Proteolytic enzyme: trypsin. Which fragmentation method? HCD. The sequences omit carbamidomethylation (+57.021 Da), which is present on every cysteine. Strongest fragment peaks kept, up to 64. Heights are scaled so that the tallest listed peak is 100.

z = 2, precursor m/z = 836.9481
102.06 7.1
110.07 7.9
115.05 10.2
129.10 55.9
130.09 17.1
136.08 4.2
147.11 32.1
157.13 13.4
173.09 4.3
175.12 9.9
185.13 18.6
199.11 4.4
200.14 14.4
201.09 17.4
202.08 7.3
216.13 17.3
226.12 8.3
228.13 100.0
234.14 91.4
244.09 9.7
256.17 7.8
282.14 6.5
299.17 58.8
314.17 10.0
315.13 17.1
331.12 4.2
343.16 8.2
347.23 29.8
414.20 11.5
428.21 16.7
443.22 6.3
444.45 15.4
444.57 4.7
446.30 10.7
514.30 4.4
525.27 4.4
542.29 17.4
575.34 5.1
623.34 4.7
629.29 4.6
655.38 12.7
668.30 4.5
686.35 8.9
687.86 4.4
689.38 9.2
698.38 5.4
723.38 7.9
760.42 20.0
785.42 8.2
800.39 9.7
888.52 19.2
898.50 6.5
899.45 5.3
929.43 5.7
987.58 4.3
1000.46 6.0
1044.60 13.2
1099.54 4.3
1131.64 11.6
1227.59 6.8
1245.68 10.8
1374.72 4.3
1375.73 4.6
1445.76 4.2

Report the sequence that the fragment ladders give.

The uncharged mass of the precursor at m/z 836.9481 (2+) is 1671.882 Da.

With water plus a proton (19.018) as the starting point, the y ladder from the C-terminus reads:
y1 147.11: +128.09 = K
y2 234.14: +87.03 = S
y3 347.23: +113.09 = L/I
y4 446.30: +99.07 = V
y5 575.34: +129.04 = E
y6 689.38: +114.04 = N
y7 760.42: +71.04 = A
y8 888.52: +128.10 = K
y9 987.58: +99.06 = V
y10 1044.60: +57.02 = G
y11 1131.64: +87.04 = S
y12 1245.68: +114.04 = N
y13 1374.72: +129.04 = E
y14 1445.76: +71.04 = A
Last y ion to whole peptide (MH+): 227.13 = a gap that fits A + R, or L/I + N, or Q + V (order open)

Take a proton (1.007) as the start and read the b series from the N-terminus:
b? 115.05: +114.04 = possibly N, or G + G
b? 228.13: +113.08 = L/I
b? 299.17: +71.04 = A
b? 428.21: +129.04 = E
b? 629.29: +201.08 = a gap that fits N + S (order open)
b? 1227.59: +598.30 = an unread stretch

Combined: [gap 114.04]LAENSGVKANEVLSK. These steps give only the mass of each gap. I and L are not distinguished.

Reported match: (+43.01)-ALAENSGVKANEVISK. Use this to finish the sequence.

114.04 Da is (+43.01)-A, whose residues add up to 114.043.
Peptide mass: 1671.879 Da (calculated).

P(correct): 0.99
Explained peaks:
147.11,y1
234.14,y2
347.23,y3
446.30,y4
575.34,y5
689.38,y6
760.42,y7
888.52,y8
987.58,y9
1044.60,y10
1131.64,y11
1245.68,y12
623.34,y12^2
1374.72,y13
687.86,y13^2
1445.76,y14
723.38,y14^2
115.05,b1
228.13,b2
299.17,b3
428.21,b4
629.29,b6
1227.59,b12
129.10,y1-H2O
130.09,y1-NH3
216.13,y2-H2O
668.30,b7-H2O
200.14,a2
157.13,int LA-CO
173.09,int AE-CO
185.13,int LA
201.09,int AE
202.08,int NS
244.09,int EN
314.17,int LAE
315.13,int AEN
331.12,int ENS
343.16,int NEV
414.20,int ANEV
443.22,int KANE
102.06,Imm-E
1375.73,y13 isotope